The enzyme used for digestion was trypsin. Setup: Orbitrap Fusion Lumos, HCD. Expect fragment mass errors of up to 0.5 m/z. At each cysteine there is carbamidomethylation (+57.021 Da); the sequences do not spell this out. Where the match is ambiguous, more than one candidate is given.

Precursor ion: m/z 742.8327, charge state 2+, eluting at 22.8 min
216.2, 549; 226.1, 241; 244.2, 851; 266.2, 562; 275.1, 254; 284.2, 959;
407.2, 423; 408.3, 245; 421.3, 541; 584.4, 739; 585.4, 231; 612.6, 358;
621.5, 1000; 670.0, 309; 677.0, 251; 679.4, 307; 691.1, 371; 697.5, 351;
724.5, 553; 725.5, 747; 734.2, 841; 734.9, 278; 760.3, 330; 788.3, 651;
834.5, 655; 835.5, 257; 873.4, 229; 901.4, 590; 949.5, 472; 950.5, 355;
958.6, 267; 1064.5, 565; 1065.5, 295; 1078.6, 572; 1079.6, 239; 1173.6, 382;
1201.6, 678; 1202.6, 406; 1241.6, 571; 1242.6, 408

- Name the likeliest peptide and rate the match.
  1. NEYEDHIYHHK - 99%

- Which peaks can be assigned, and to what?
  216.2 [a2] | 226.1 [b2-H2O] | 244.2 [b2] | 266.2 [y2-H2O] | 284.2 [y2] | 407.2 [b3] | 421.3 [y3] | 584.4 [y4] | 585.4 [y4 M+1] | 621.5 [y9 2+] | 670.0 [b10 2+] | 677.0 [y10-H2O 2+] | 697.5 [y5] | 734.2 [precursor-H2O 2+] | 788.3 [b6] | 834.5 [y6] | 835.5 [y6 M+1] | 873.4 [a7] | 901.4 [b7] | 949.5 [y7] | 950.5 [y7 M+1] | 1064.5 [b8] | 1065.5 [b8 M+1] | 1078.6 [y8] | 1079.6 [y8 M+1] | 1201.6 [b9] | 1202.6 [b9 M+1] | 1241.6 [y9] | 1242.6 [y9 M+1]

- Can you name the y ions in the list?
  y2, y3, y4, y5, y6, y7, y8 and y9.